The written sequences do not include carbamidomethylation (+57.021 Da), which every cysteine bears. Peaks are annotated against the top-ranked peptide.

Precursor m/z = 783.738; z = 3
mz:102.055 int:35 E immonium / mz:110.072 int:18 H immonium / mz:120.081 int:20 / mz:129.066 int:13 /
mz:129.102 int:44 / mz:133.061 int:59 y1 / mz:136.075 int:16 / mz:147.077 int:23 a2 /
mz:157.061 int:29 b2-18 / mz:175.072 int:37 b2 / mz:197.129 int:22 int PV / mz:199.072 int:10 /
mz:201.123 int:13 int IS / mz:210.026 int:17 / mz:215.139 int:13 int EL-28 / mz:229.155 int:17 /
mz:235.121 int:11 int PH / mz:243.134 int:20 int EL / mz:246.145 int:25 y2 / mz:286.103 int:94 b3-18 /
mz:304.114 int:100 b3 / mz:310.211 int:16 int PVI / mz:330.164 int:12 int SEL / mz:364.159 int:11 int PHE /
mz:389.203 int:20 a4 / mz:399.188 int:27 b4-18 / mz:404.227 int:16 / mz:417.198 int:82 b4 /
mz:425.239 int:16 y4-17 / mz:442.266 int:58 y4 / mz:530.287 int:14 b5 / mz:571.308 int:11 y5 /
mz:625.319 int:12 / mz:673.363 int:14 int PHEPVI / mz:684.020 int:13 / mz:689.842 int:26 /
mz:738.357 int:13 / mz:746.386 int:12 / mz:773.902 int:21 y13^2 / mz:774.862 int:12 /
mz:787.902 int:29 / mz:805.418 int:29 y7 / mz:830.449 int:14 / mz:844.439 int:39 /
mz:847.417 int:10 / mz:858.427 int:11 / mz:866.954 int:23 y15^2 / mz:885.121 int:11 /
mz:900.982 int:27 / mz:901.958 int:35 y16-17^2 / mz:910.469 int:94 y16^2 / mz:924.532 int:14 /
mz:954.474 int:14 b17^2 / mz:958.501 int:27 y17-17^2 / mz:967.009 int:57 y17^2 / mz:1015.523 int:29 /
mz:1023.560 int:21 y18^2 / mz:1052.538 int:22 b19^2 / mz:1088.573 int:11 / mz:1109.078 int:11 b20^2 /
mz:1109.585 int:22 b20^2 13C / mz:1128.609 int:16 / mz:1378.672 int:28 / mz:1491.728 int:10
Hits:
1) SSELISSVSQQERIPHEPVIN (prob. 99%)
PTMs: none; Elemental formula: C100H165N29O36; Theoretical neutral mass: 2348.1972 Da; Specificity: one end was not made by the enzyme; Order not fixed by the main ion series: S7-V8, S9-I14, P15-H16, P18-V19

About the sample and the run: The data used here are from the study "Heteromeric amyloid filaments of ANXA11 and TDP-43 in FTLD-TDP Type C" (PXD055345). In terms of species, the sample is from Homo sapiens. Conditions of this sample: material: prefrontal cortex, sarkosyl-insoluble filament extract; clinical group: FTLD-TDP type C; extract: sarkosyl-insoluble, chymotrypsin digest; fraction: 3. The digestion used chymotrypsin. The measurements used Q Exactive Plus as the mass spectrometer and HCD for fragmentation.